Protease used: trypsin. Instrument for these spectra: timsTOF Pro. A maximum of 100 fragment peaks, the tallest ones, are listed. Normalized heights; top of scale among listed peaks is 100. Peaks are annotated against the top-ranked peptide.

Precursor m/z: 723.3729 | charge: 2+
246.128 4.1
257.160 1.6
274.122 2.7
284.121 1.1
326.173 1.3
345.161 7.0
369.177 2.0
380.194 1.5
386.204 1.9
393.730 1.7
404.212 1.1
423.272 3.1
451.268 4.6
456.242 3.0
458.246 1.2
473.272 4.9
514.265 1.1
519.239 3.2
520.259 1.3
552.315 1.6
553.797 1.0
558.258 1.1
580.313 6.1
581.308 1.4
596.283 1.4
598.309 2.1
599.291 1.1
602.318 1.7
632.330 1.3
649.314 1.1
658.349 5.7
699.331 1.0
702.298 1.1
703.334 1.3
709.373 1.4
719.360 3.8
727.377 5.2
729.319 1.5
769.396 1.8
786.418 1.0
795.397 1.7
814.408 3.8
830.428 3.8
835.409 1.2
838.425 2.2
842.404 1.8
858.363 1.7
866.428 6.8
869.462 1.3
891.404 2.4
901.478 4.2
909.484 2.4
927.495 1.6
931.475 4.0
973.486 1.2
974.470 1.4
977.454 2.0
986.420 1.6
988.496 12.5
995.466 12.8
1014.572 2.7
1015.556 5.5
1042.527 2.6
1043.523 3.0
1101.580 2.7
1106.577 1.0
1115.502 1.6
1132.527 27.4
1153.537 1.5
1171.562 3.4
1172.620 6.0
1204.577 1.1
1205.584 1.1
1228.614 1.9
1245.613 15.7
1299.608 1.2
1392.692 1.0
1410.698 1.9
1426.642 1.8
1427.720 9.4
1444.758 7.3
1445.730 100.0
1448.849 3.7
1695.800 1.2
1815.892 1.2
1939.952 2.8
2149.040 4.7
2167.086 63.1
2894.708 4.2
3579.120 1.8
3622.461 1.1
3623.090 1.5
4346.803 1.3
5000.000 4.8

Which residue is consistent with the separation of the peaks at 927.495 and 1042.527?
That is a gap of 115.032, so it matches aspartate (D) (residue mass 115.027).

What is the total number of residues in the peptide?
The peptide is 12 residues long.

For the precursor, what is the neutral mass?
It comes to 1444.731 Da, via (m/z − 1.00728) × 2.

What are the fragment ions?
257.160 = y2-H2O | 380.194 = int LHE | 386.204 = y3-H2O | 404.212 = y3 | 423.272 = a4 | 451.268 = b4 | 519.239 = y4 | 552.315 = a5 | 558.258 = y9-NH3(2+) | 580.313 = b5 | 632.330 = y5 | 709.373 = b6-H2O | 719.360 = y6 | 727.377 = b6 | 786.418 = a7 | 814.408 = b7 | 866.428 = y7 | 909.484 = b8-H2O | 927.495 = b8 | 977.454 = y8-H2O | 995.466 = y8 | 1042.527 = b9 | 1043.523 = b9 iso1 | 1115.502 = y9-NH3 | 1132.527 = y9 | 1153.537 = b10-H2O | 1171.562 = b10 | 1245.613 = y10 | 1299.608 = b11 | 1445.730 = precursor

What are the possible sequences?
SILHEFSIDEQK
Confidence: 99%
Competing matches: n/a
Probable second peptide in the scan: ARPMPDGLAEDIDKGEVTPR (3+), giving 456.242 = b4 | 658.349 = y6 | 838.425 = b8 | 901.478 = y8 | 1695.800 = b16 | 1939.952 = y18